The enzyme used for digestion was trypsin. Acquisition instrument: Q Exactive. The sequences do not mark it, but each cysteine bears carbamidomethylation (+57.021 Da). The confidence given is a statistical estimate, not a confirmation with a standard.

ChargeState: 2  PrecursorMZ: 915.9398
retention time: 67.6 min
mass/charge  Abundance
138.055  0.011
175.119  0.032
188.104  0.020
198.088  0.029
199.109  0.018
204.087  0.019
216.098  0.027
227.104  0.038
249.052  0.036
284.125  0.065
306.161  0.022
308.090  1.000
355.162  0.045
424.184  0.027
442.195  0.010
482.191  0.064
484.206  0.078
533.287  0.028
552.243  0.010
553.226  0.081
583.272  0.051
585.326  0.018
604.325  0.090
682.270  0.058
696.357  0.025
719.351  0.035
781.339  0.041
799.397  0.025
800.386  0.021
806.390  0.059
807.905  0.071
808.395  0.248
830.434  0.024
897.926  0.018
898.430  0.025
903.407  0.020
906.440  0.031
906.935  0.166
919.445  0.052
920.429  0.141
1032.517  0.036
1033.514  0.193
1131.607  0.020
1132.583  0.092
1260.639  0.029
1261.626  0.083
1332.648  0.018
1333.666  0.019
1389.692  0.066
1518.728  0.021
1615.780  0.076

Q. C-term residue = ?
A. Arginine, symbol R.

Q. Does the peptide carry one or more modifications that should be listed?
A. Yes. Modification(s): deamidation on N12.

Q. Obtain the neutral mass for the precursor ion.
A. Mass (neutral) 1829.865 Da, computed as (m/z − 1.00728) × 2.

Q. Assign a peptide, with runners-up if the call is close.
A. QSPEGAEVLNSN(+0.98)ANLMR
Confidence in the match: 99%
Other contenders: none in contention

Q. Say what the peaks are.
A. 175.12 y1; 306.16 y2; 533.29 y4; 604.33 y5; 719.35 y6; 806.39 y7; 920.43 y8; 1033.51 y9; 1132.58 y10; 1261.63 y11; 1389.69 y13; 1518.73 y14; 1615.78 y15; 808.40 y15^2; 216.10 b2; 442.20 b4; 903.41 y8-17; 198.09 b2-18; 424.18 b4-18; 482.19 b5-17; 552.24 b6-18; 553.23 b6-17; 682.27 b7-17; 781.34 b8-17; 188.10 a2; 906.94 precursor-18^2; 199.11 int PE-28; 227.10 int PE; 284.13 int PEG; 355.16 int PEGA; 484.21 int PEGAE; 583.27 int PEGAEV

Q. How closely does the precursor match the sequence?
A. Referenced to the computed m/z of 915.9362, the error is +4.0 ppm.

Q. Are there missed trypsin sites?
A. The peptide contains none.

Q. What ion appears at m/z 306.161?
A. mz=306.161; ion=y2; description=the last 2 residues (MR), charge 1+